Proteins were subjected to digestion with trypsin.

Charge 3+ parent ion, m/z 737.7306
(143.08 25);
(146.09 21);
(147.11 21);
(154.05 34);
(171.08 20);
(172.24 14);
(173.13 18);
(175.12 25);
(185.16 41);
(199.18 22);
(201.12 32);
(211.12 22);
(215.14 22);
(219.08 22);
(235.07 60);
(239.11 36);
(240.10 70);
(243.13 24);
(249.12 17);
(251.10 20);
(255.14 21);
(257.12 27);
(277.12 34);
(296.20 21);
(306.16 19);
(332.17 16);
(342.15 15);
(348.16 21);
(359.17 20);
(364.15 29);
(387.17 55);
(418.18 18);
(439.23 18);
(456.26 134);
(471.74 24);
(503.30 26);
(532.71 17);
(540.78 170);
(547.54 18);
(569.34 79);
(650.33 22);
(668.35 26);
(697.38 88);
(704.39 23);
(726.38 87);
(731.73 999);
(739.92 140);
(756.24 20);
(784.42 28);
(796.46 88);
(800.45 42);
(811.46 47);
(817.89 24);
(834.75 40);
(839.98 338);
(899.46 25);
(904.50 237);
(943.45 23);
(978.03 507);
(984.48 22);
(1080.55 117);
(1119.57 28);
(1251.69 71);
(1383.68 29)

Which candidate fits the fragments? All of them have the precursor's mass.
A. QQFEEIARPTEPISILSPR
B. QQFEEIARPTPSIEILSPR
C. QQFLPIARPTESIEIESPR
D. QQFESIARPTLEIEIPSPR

Choose D, QQFESIARPTLEIEIPSPR. Counting the matched b and y ions gives 5 for A, 5 for B, 4 for C and 12 for D.

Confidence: almost certain
Assigned peaks:
- 173.13: int SI-CO
- 175.12: y1
- 201.12: int SI
- 215.14: int TL
- 239.11: b2-H2O
- 240.10: b2-NH3
- 243.13: int LE
- 249.12: int FE-CO
- 255.14: y2-NH3
- 257.12: b2
- 277.12: int FE
- 364.15: int FES
- 387.17: b3-NH3
- 439.23: y4-NH3
- 456.26: y4
- 471.74: b8-H2O 2+
- 569.34: y5
- 704.39: y12 2+
- 731.73: prec-H2O 3+
- 739.92: y13 2+
- 796.46: y14 2+
- 811.46: y7
- 839.98: y15 2+
- 904.50: y16 2+
- 943.45: b8-NH3
- 978.03: y17 2+
- 1251.69: y11
- 1383.68: b12-NH3